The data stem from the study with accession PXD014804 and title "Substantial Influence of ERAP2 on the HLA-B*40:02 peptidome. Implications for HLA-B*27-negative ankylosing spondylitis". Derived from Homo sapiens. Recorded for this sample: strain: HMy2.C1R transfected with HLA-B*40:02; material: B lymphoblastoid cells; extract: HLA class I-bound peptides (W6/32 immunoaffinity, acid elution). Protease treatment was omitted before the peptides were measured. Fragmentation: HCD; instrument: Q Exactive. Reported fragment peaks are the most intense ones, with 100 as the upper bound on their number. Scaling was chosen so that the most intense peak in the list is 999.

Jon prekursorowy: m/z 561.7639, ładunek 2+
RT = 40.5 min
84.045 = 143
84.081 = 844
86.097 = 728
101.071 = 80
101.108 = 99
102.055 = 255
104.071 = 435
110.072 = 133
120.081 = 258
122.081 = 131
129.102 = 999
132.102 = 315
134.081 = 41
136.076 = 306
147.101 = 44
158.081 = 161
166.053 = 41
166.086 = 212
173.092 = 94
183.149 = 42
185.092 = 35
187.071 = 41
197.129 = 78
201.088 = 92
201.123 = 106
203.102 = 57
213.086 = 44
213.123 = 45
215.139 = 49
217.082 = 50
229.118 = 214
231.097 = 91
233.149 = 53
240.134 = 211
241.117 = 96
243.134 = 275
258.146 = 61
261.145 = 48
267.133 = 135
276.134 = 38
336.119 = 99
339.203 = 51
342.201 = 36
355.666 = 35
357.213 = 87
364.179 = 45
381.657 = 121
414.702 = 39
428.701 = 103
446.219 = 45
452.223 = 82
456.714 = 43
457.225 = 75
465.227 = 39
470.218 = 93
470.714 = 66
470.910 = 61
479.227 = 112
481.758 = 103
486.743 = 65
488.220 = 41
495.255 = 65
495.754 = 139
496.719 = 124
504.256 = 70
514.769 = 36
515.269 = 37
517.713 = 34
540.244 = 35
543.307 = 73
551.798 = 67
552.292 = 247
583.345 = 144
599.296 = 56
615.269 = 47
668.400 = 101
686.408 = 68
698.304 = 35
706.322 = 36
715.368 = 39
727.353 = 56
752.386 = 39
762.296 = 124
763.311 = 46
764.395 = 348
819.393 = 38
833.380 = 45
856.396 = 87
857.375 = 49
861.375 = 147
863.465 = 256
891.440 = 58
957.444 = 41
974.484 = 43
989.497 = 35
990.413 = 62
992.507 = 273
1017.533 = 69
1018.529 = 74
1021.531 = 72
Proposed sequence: KEGHFQETF
Confidence: very strong, 99%
Other possibilities: n/a
Modified residues: none | Calculated monoisotopic mass: 1121.5142 Da | Bonds covered: 6 of 8 | Protein match: Breast cancer type 2 susceptibility protein (BRCA2, P51587) | Neutral mass: 1121.513 Da
Fragment ions: 84.08 imm(K-NH3), 120.08 imm(F), 102.06 imm(E), 166.09 y1, 240.13 b2-H2O, 84.05 imm(E-H2O), 267.13 y2, 110.07 imm(H), 479.23 b8++, 428.70 b7++, 101.11 a1, 241.12 b2-NH3, 470.22 b8-H2O++, 856.40 b7, 452.22 b4, 101.07 imm(Q), 470.71 b8-NH3++, 258.15 b2, 599.30 b5, 727.35 b6, 364.18 b6++, 957.44 b8, 355.67 b6-NH3++